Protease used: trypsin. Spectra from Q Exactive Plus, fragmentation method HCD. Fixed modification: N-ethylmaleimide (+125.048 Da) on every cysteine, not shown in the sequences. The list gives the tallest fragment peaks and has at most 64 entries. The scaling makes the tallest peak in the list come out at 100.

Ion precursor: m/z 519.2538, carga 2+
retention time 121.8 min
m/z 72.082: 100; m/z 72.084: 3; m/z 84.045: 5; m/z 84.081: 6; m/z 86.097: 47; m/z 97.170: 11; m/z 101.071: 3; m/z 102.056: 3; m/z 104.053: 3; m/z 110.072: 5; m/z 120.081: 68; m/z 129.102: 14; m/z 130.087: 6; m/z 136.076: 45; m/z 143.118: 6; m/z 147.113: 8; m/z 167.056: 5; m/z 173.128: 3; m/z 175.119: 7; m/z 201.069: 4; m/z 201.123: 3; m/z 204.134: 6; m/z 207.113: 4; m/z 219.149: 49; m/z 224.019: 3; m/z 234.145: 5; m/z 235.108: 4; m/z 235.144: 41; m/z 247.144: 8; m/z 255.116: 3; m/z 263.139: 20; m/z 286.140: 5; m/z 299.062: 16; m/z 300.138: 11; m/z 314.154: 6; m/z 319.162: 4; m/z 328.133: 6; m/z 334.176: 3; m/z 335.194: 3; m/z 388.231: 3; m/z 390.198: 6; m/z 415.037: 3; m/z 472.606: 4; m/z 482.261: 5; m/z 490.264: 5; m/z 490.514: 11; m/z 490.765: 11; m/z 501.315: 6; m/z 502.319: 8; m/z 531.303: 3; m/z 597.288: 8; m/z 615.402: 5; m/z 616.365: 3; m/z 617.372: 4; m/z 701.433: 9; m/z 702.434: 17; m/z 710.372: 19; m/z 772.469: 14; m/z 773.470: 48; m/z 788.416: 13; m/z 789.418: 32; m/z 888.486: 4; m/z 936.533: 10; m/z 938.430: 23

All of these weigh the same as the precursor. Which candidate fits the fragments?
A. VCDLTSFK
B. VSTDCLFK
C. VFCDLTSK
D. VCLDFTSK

D, i.e. VCLDFTSK.

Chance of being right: 99%
Fragment matches: {"72.082": "imm V", "120.081": "imm F", "86.097": "imm L/I", "938.430": "y7", "710.372": "y6", "129.102": "y1-H2O", "300.138": "a2", "147.113": "y1", "597.288": "y5", "328.133": "b2", "130.087": "y1-NH3", "84.081": "imm K-NH3", "482.261": "y4", "234.145": "y2", "335.194": "y3"}
Another precursor seems to contribute: VYASILNVR (2+), giving y1 175.119, b2 263.139, b3 334.176, y3 388.231, y4 501.315, y6 701.433, y7 772.469